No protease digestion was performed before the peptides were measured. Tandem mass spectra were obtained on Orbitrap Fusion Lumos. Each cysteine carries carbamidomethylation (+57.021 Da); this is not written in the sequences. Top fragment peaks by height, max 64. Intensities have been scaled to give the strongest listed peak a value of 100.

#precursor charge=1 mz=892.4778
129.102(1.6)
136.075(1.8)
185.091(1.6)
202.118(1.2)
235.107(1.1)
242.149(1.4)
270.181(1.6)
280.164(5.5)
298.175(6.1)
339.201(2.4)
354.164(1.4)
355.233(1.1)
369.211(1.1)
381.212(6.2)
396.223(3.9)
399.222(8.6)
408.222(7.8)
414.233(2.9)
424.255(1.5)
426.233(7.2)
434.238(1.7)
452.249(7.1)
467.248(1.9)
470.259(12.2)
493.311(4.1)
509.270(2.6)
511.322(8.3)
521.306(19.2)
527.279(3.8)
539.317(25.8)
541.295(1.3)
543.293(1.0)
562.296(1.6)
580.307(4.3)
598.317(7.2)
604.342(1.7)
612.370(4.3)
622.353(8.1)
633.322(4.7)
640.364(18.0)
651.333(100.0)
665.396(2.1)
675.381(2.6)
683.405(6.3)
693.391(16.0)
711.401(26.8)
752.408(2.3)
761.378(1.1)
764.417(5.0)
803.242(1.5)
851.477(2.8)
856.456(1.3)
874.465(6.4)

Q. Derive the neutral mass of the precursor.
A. Neutral mass: 891.471 Da; formula: (m/z − 1.00728) × 1.

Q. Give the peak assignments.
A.
imm(Y)	136.075
internal-PS	185.091
y(2)-H2O+	235.107
b(3)+	242.149
internal-IPS-H2O	280.164
internal-IPS	298.175
b(4)+	339.201
y(3)+	354.164
internal-PSIT	399.222
b(5)-H2O+	408.222
b(5)+	426.233
y(4)+	467.248
internal-PSITA	470.259
a(6)+	511.322
b(6)-H2O+	521.306
b(6)+	539.317
a(7)+	612.370
b(7)-H2O+	622.353
y(6)-H2O+	633.322
b(7)+	640.364
y(6)+	651.333
a(8)+	683.405
b(8)-H2O+	693.391
b(8)+	711.401
y(7)+	764.417
prec-H2O+	874.465

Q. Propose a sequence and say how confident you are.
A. AGIPSITAY
Reliability: confident

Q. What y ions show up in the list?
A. y3, y4, y6 and y7.

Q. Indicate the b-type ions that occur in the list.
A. b3, b4, b5, b6, b7 and b8.

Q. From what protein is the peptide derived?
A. AP-1 complex subunit gamma-1 (AP1G1, O43747, Homo sapiens), residues 702 to 710.

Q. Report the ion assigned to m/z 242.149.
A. m/z 242.149 is identified as b(3)+, representing the first 3 residues (AGI), charge 1+.